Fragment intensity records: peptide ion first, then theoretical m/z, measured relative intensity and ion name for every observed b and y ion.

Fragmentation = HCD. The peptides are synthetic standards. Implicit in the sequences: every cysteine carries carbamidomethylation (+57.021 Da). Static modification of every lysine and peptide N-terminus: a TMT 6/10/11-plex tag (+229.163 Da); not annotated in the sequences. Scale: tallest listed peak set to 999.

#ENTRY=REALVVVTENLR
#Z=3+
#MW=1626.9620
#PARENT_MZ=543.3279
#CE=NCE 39
| peak_mz | relative abundance | Ion |
| ----- | ----- | ----- |
| 175.12 | 549 | y1 |
| 193.64 | 90 | b1 2+ |
| 258.16 | 200 | b2 2+ |
| 288.20 | 80 | y2 |
| 293.68 | 330 | b3 2+ |
| 316.67 | 20 | y5 2+ |
| 350.22 | 519 | b4 2+ |
| 399.76 | 929 | b5 2+ |
| 402.25 | 340 | y3 |
| 449.29 | 739 | b6 2+ |
| 498.82 | 310 | b7 2+ |
| 515.31 | 20 | b2 |
| 531.29 | 280 | y4 |
| 549.35 | 160 | b8 2+ |
| 586.35 | 110 | b3 |
| 613.87 | 150 | b9 2+ |
| 632.34 | 999 | y5 |
| 670.89 | 110 | b10 2+ |
| 699.44 | 340 | b4 |
| 727.43 | 50 | b11 2+ |
| 731.40 | 849 | y6 |
| 798.50 | 350 | b5 |
| 830.47 | 470 | y7 |
| 897.57 | 170 | b6 |
| 929.54 | 100 | y8 |
| 996.64 | 30 | b7 |
| 1042.63 | 20 | y9 |
| 1113.66 | 30 | y10 |

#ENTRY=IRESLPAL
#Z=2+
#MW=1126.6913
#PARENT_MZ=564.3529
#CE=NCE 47
| peak_mz | relative abundance | Ion |
| ----- | ----- | ----- |
| 132.10 | 262 | y1 |
| 203.14 | 275 | y2 |
| 300.19 | 437 | y3 |
| 343.25 | 437 | b1 |
| 358.22 | 999 | b4 2+ |
| 414.76 | 175 | b5 2+ |
| 463.29 | 287 | b6 2+ |
| 498.81 | 50 | b7 2+ |
| 499.36 | 137 | b2 |
| 628.40 | 200 | b3 |
| 715.43 | 462 | b4 |
| 828.51 | 237 | b5 |

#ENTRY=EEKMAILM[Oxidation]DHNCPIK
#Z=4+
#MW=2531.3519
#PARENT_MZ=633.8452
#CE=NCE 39
| peak_mz | relative abundance | Ion |
| ----- | ----- | ----- |
| 293.71 | 80 | y3 2+ |
| 359.21 | 60 | b1 |
| 373.73 | 30 | y4 2+ |
| 376.28 | 739 | y1 |
| 423.26 | 40 | b3 2+ |
| 488.26 | 50 | b2 |
| 488.78 | 70 | b4 2+ |
| 489.36 | 230 | y2 |
| 499.28 | 60 | y6 2+ |
| 524.30 | 330 | b5 2+ |
| 558.30 | 60 | b10 3+ |
| 580.84 | 450 | b6 2+ |
| 586.41 | 999 | y3 |
| 596.31 | 90 | b11 3+ |
| 637.38 | 290 | b7 2+ |
| 649.66 | 20 | b12 3+ |
| 710.90 | 60 | b8 2+ |
| 746.44 | 250 | y4 |
| 768.41 | 140 | b9 2+ |
| 860.49 | 110 | y5 |

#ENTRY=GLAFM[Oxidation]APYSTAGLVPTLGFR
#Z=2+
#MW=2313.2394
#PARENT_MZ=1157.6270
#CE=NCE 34
| peak_mz | relative abundance | Ion |
| ----- | ----- | ----- |
| 175.12 | 200 | y1 |
| 287.19 | 260 | b1 |
| 322.19 | 30 | y2 |
| 379.21 | 170 | y3 |
| 400.28 | 609 | b2 |
| 471.31 | 879 | b3 |
| 492.29 | 80 | y4 |
| 593.34 | 20 | y5 |
| 618.38 | 819 | b4 |
| 690.39 | 999 | y6 |
| 765.42 | 450 | b5 |
| 789.46 | 190 | y7 |
| 836.45 | 519 | b6 |
| 902.55 | 50 | y8 |
| 959.57 | 200 | y9 |
| 1030.60 | 210 | y10 |
| 1096.57 | 70 | b8 |
| 1131.65 | 140 | y11 |
| 1183.60 | 30 | b9 |
| 1218.68 | 110 | y12 |
| 1355.69 | 40 | b11 |
| 1381.75 | 40 | y13 |
| 1478.80 | 649 | y14 |
| 1525.79 | 60 | b13 |
| 1549.84 | 230 | y15 |
| 1624.86 | 60 | b14 |

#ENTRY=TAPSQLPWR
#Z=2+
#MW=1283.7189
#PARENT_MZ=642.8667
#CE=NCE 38
| peak_mz | relative abundance | Ion |
| ----- | ----- | ----- |
| 175.12 | 565 | y1 |
| 331.22 | 695 | b1 |
| 402.26 | 739 | b2 |
| 458.25 | 434 | y3 |
| 571.34 | 130 | y4 |
| 586.34 | 174 | b4 |
| 699.39 | 43 | y5 |
| 714.40 | 999 | b5 |
| 786.43 | 87 | y6 |
| 827.48 | 608 | b6 |
| 883.48 | 782 | y7 |
| 924.54 | 43 | b7 |
| 954.52 | 478 | y8 |
| 1110.61 | 174 | b8 |

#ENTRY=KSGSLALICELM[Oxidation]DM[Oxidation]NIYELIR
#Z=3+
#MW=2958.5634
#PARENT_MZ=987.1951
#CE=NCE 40
| peak_mz | relative abundance | Ion |
| ----- | ----- | ----- |
| 175.12 | 150 | y1 |
| 288.20 | 40 | y2 |
| 294.22 | 10 | b1 2+ |
| 337.73 | 10 | b2 2+ |
| 366.24 | 30 | b3 2+ |
| 401.29 | 90 | y3 |
| 409.76 | 230 | b4 2+ |
| 466.30 | 440 | b5 2+ |
| 501.82 | 999 | b6 2+ |
| 530.33 | 60 | y4 |
| 558.36 | 559 | b7 2+ |
| 587.43 | 70 | b1 |
| 614.91 | 150 | b8 2+ |
| 674.46 | 20 | b2 |
| 693.39 | 120 | y5 |
| 694.92 | 50 | b9 2+ |
| 731.48 | 20 | b3 |
| 759.44 | 80 | b10 2+ |
| 806.48 | 50 | y6 |
| 815.98 | 20 | b11 2+ |
| 818.51 | 90 | b4 |
| 920.52 | 80 | y7 |
| 931.60 | 130 | b5 |
| 1002.63 | 280 | b6 |
| 1067.56 | 20 | y8 |
| 1115.72 | 170 | b7 |
| 1182.58 | 10 | y9 |
| 1228.80 | 60 | b8 |
| 1517.88 | 10 | b10 |

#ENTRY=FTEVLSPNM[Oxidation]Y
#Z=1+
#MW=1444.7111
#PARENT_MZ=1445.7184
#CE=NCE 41
| peak_mz | relative abundance | Ion |
| ----- | ----- | ----- |
| 329.12 | 10 | y2 |
| 377.24 | 230 | b1 |
| 443.16 | 10 | y3 |
| 478.29 | 230 | b2 |
| 607.33 | 999 | b3 |
| 706.40 | 350 | b4 |
| 819.48 | 110 | b5 |
| 906.51 | 50 | b6 |

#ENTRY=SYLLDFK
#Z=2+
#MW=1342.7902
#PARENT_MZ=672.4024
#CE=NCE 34
| peak_mz | relative abundance | Ion |
| ----- | ----- | ----- |
| 317.20 | 260 | b1 |
| 376.28 | 190 | y1 |
| 480.27 | 260 | b2 |
| 523.34 | 999 | y2 |
| 593.35 | 360 | b3 |
| 638.37 | 280 | y3 |
| 706.43 | 220 | b4 |
| 751.46 | 270 | y4 |
| 821.46 | 869 | b5 |
| 864.54 | 180 | y5 |
| 968.53 | 80 | b6 |
| 1027.60 | 180 | y6 |

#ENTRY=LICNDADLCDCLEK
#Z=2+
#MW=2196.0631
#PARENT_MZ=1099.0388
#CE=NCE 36
| peak_mz | relative abundance | Ion |
| ----- | ----- | ----- |
| 343.25 | 969 | b1 |
| 376.28 | 619 | y1 |
| 456.34 | 539 | b2 |
| 505.32 | 310 | y2 |
| 616.37 | 220 | b3 |
| 618.40 | 190 | y3 |
| 730.41 | 170 | b4 |
| 778.43 | 829 | y4 |
| 845.44 | 899 | b5 |
| 893.46 | 310 | y5 |
| 916.48 | 190 | b6 |
| 1031.50 | 999 | b7 |
| 1053.49 | 480 | y6 |
| 1144.59 | 240 | b8 |
| 1166.57 | 589 | y7 |
| 1281.60 | 210 | y8 |
| 1304.62 | 130 | b9 |
| 1352.64 | 470 | y9 |
| 1419.64 | 440 | b10 |
| 1467.67 | 90 | y10 |
| 1579.68 | 80 | b11 |
| 1581.71 | 100 | y11 |
| 1692.76 | 50 | b12 |
| 1741.74 | 230 | y12 |
| 1821.80 | 70 | b13 |
| 1854.82 | 110 | y13 |

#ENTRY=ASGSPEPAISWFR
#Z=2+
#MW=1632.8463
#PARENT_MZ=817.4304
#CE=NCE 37
| peak_mz | relative abundance | Ion |
| ----- | ----- | ----- |
| 175.12 | 559 | y1 |
| 301.21 | 569 | b1 |
| 322.19 | 100 | y2 |
| 388.24 | 300 | b2 |
| 445.26 | 310 | b3 |
| 508.27 | 150 | y3 |
| 532.29 | 709 | b4 |
| 595.30 | 220 | y4 |
| 629.35 | 20 | b5 |
| 708.38 | 60 | y5 |
| 758.39 | 999 | b6 |
| 779.42 | 30 | y6 |
| 855.44 | 50 | b7 |
| 876.47 | 889 | y7 |
| 926.48 | 400 | b8 |
| 1005.52 | 30 | y8 |
| 1039.56 | 150 | b9 |
| 1102.57 | 370 | y9 |
| 1126.59 | 130 | b10 |
| 1189.60 | 80 | y10 |
| 1246.62 | 130 | y11 |
| 1312.67 | 20 | b11 |
| 1333.65 | 260 | y12 |
| 1459.74 | 110 | b12 |

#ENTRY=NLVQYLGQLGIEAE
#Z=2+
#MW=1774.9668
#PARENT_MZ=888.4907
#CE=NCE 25
| peak_mz | relative abundance | Ion |
| ----- | ----- | ----- |
| 148.06 | 304 | y1 |
| 219.10 | 239 | y2 |
| 344.21 | 43 | b1 |
| 348.14 | 413 | y3 |
| 457.30 | 130 | b2 |
| 461.22 | 109 | y4 |
| 518.25 | 261 | y5 |
| 556.37 | 543 | b3 |
| 631.33 | 369 | y6 |
| 684.42 | 652 | b4 |
| 759.39 | 43 | y7 |
| 816.41 | 152 | y8 |
| 847.49 | 695 | b5 |
| 929.49 | 65 | y9 |
| 960.57 | 999 | b6 |
| 1017.59 | 282 | b7 |
| 1092.56 | 43 | y10 |
| 1145.65 | 695 | b8 |
| 1220.62 | 22 | y11 |
| 1258.74 | 456 | b9 |
| 1315.76 | 304 | b10 |
| 1428.84 | 196 | b11 |

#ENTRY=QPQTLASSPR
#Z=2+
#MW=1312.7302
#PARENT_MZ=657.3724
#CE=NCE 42
| peak_mz | relative abundance | Ion |
| ----- | ----- | ----- |
| 175.12 | 270 | y1 |
| 272.17 | 260 | y2 |
| 358.23 | 999 | b1 |
| 446.24 | 80 | y4 |
| 455.28 | 20 | b2 |
| 517.27 | 100 | y5 |
| 583.34 | 100 | b3 |
| 630.36 | 90 | y6 |
| 684.39 | 190 | b4 |
| 731.40 | 110 | y7 |
| 797.47 | 80 | b5 |
| 859.46 | 50 | y8 |
| 868.51 | 50 | b6 |
| 955.54 | 60 | b7 |
| 956.52 | 699 | y9 |